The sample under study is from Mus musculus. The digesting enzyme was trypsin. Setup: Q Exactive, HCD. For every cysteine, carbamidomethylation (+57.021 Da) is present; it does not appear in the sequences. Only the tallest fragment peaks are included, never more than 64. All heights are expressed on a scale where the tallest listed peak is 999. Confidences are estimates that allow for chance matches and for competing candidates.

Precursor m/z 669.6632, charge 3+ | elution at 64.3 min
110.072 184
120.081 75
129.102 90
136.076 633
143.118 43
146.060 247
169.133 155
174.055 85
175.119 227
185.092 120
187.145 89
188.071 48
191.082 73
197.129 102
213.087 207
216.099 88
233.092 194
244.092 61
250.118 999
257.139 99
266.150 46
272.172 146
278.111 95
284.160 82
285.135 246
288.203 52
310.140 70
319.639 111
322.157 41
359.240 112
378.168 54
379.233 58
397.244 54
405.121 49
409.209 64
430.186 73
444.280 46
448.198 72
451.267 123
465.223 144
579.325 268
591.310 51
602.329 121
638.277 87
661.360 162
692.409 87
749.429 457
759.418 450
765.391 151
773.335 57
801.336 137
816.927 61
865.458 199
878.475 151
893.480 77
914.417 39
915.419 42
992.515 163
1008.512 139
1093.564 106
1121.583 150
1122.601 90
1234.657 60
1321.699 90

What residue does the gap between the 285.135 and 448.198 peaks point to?
Delta = 163.063; match: tyrosine (Y) (residue mass 163.063).

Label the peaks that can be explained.
  110.072 immonium H
  120.081 immonium F
  136.076 immonium Y
  175.119 y1
  257.139 a2
  285.135 b2
  288.203 y2
  319.639 b4 2+
  430.186 b3-H2O
  448.198 b3
  451.267 y3
  579.325 y4
  638.277 b4
  692.409 y5
  749.429 y6
  773.335 a5
  801.336 b5
  878.475 y7
  914.417 b6
  915.419 b6 13C
  992.515 y8
  1093.564 y9

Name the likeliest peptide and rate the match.
HFYW[Trp->Kynurenin]YLTNEGIQYLR (prob. 90%)

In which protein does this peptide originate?
Small ribosomal subunit protein eS10 (Rps10, P63325), residues 66 to 80; number of other genes with the same peptide: 1.